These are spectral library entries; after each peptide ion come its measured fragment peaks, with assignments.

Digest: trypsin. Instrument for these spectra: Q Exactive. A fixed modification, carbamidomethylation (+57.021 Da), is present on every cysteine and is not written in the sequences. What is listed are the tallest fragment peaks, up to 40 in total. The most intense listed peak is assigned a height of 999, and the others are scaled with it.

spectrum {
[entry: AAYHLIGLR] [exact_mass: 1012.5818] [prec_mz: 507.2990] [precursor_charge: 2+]
Mass Height Ion
110.071 123 immonium H
120.081 185
129.103 158
130.087 107
136.076 152 immonium Y
147.113 103
171.113 222
175.119 87 y1
186.088 99
197.129 91
217.137 84
243.109 82
257.125 68
280.111 61
314.146 62
317.127 66
317.176 65
352.161 62
416.261 75
458.309 140 y4
540.290 86
568.320 209
571.392 270 y5
586.331 311
657.394 66
685.400 83
708.453 341 y6
724.413 71
742.421 999
770.477 92
837.494 65
855.505 629
871.515 83 y7
986.550 179
1066.644 63
1213.709 160
1342.751 224
1370.752 146
1388.758 106
1403.776 78
}
Chance of being right: 0.99

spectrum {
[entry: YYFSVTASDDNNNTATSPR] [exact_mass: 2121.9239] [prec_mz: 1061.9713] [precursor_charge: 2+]
Mass Height Ion
175.119 26 y1
199.963 21
235.108 49 internal-FS
255.145 21 y2-17
270.145 16
272.172 97 y2
283.144 20 internal-YF-28
299.139 333 a2
311.139 27 internal-YF
316.165 58
327.134 271 b2
332.160 51
341.183 25
359.203 100 y3
380.160 80 internal-YFS-18
398.172 29 internal-YFS
460.252 75 y4
474.203 54 b3
479.231 30
495.224 30
531.289 78 y5
543.224 101 b4-18
561.235 33 b4
632.341 47 y6
746.379 43 y7
860.426 46 y8
974.466 265 y9
1089.491 214 y10
1204.520 228 y11
1273.529 49 y12-18
1291.551 574 y12
1344.568 39 y13-18
1362.588 503 y13
1419.604 52
1445.629 65 y14-18
1446.621 74 y14-17
1463.639 999 y14
1562.704 163 y15
1649.735 229 y16
1796.799 91 y17
}
Chance of being right: 0.99